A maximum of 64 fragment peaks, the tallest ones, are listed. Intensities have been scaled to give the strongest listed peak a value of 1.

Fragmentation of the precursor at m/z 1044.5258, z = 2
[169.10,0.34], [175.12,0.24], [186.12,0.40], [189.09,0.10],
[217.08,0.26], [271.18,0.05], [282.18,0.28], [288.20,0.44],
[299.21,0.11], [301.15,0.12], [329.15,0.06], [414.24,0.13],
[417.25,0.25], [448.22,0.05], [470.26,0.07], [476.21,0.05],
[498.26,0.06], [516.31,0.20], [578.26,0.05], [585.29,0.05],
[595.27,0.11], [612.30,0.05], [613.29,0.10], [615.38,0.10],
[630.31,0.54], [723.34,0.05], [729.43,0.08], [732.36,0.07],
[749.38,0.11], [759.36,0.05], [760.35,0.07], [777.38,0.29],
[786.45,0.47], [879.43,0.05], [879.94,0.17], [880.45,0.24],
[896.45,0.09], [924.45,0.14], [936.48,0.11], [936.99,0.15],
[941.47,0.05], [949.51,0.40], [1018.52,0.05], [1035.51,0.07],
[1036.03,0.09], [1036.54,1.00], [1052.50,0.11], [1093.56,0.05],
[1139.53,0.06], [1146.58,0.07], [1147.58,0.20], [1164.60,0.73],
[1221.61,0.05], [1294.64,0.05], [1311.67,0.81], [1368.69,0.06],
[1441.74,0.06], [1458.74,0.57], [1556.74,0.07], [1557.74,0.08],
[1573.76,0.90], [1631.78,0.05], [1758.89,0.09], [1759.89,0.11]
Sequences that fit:
- SELK[Carbamidomethyl]DFFQSYGNVVELR	0.90
Modified residues: carbamidomethylation on K4
Elemental formula: C94H142N24O30
Calculated mass: 2087.0324 Da
Mass error: +2.2 ppm
Bonds covered: 15 of 16
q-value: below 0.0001
Species: Homo sapiens
Observed mass: 2087.037 Da
Fragment matches: 175.12 y1 +R, 288.20 y2 +L, 417.25 y3 +E, 516.31 y4 +V, 615.38 y5 +V, 729.43 y6 +N, 786.45 y7 +G, 949.51 y8 +Y, 1036.54 y9 +S, 1164.60 y10 +Q, 1311.67 y11 +F, 1458.74 y12 +F, 1573.76 y13 +D, 1758.89 y14 +K[Carbamidomethyl], 879.94 y14²⁺, 936.48 y15²⁺ +L, 217.08 b2 +SE, 630.31 b5 +LK[Carbamidomethyl]D, 777.38 b6 +F, 924.45 b7 +F, 1052.50 b8 +Q, 1139.53 b9 +S, 271.18 y2-NH3, 1146.58 y10-H2O, 1147.58 y10-NH3, 1294.64 y11-NH3, 1556.74 y13-NH3, 498.26 b4-NH3, 612.30 b5-H2O, 613.29 b5-NH3, 759.36 b6-H2O, 760.35 b6-NH3, 189.09 a2, 749.38 a6, 896.45 a7, 299.21 int LK[Carbamidomethyl], 301.15 int K[Carbamidomethyl]D, 414.24 int LK[Carbamidomethyl]D, 448.22 int K[Carbamidomethyl]DF, 880.45 y14²⁺+i, 936.99 y15²⁺+i, 1557.74 y13-NH3+i, 1759.89 y14+i

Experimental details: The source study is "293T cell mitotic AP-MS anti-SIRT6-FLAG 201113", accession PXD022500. Source species: Homo sapiens. Experimental condition: strain: HEK293T; material: cells; treatment: paclitaxel (mitotic arrest); time: mitosis; medium: DMEM with 10% fetal bovine serum; extract: anti-FLAG immunoprecipitation, in-gel digest. The proteins were cleaved with trypsin. These are HCD spectra acquired on Q Exactive HF.